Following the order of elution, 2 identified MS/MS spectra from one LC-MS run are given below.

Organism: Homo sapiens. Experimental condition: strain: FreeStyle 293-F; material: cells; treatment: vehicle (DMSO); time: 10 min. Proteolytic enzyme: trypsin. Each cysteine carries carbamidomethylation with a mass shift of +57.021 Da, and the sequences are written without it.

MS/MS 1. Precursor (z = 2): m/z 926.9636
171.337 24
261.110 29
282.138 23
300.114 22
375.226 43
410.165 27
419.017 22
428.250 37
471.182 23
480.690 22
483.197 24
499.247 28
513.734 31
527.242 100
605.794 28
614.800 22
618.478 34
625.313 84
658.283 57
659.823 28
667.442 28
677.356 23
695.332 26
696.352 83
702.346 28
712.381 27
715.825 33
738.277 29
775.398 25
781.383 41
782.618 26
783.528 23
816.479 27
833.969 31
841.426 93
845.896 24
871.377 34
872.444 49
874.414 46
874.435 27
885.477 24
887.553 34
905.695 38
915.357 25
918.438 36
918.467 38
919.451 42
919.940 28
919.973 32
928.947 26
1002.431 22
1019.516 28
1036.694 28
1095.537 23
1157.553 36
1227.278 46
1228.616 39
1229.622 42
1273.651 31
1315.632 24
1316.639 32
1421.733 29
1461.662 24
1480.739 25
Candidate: ATMQNLNDRLASYLDK (prob. 90%)
Elemental formula: C78H129N23O27S
Calculated monoisotopic mass: 1851.9149 Da
Organism: Homo sapiens
Observed mass: 1851.913 Da
Labelled peaks: y5 at 625.313, y6 at 696.352, y3 at 375.226, b11+i at 1229.622, b11 at 1228.616, p-NH3^2 at 918.438, b10 at 1157.553, b12+i at 1316.639, b9-H2O^2 at 513.734, y12 at 1421.733, b11-H2O^2 at 605.794, y13^2 at 775.398, b12 at 1315.632, b13-NH3 at 1461.662, b11^2 at 614.800

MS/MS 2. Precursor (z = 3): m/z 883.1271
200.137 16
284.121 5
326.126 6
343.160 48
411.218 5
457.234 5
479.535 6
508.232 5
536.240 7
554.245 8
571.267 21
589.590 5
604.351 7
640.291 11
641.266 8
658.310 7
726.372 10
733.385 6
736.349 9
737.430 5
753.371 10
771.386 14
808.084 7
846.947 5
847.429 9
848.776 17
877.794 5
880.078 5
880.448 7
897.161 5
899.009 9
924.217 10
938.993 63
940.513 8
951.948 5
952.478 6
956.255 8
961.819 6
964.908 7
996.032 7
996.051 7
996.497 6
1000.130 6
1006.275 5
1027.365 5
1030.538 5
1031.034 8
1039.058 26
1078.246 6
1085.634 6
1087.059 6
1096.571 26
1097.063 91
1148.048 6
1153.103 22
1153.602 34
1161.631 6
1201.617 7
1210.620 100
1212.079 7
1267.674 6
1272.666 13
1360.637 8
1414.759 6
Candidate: NLDLDSIIAEVKAQYEEIANRSR (prob. 90%)
Elemental formula: C113H187N33O40
Calculated monoisotopic mass: 2646.3613 Da
Organism: Homo sapiens
Observed mass: 2646.359 Da
Labelled peaks: y21^2 at 1210.620, y16^2 at 938.993, b3 at 343.160, y20^2+i at 1153.602, y18^2 at 1039.058, y19^2 at 1096.571, y20^2 at 1153.103, b5 at 571.267, a2 at 200.137, b7 at 771.386, b6-H2O at 640.291, b7-H2O at 753.371, b5-NH3 at 554.245, b6-NH3 at 641.266, y18-NH3^2+i at 1031.034, b6 at 658.310, y21-H2O^2 at 1201.617, y14^2 at 846.947, y18-NH3^2 at 1030.538